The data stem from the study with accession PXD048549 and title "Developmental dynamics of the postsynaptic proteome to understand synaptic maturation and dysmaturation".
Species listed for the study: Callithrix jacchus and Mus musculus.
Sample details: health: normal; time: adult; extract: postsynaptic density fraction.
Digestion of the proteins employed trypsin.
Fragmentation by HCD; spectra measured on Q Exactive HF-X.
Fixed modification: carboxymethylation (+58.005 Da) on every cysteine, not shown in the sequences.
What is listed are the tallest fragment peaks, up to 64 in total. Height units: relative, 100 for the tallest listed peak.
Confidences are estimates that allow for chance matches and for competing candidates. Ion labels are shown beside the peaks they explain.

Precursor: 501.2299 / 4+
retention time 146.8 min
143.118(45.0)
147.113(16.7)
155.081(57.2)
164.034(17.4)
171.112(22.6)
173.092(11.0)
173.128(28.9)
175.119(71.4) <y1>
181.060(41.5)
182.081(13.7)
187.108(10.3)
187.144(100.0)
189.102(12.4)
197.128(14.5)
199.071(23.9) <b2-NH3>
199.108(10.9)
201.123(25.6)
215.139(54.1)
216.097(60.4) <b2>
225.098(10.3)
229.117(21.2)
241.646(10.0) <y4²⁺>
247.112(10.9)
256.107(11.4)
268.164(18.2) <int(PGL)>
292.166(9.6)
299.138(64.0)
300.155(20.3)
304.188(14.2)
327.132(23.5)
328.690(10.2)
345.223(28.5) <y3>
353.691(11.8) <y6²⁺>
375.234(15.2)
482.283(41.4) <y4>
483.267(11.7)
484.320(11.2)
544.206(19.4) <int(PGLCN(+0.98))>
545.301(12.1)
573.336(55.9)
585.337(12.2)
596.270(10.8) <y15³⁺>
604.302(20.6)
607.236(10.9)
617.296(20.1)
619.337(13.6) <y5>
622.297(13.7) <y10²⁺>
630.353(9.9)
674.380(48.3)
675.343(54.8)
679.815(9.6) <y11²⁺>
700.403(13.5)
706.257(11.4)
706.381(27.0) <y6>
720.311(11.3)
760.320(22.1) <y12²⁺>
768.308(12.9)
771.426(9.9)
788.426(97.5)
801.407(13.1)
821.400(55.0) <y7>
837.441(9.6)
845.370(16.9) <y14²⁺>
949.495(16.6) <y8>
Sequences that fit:
* SQPGLCN(+0.98)MYKDSHHAVR | confident
Mods: deamidation on N7
Error: +3.6 ppm
Backbone bonds with an ion: 12 of 16
Protein's organism: Callithrix jacchus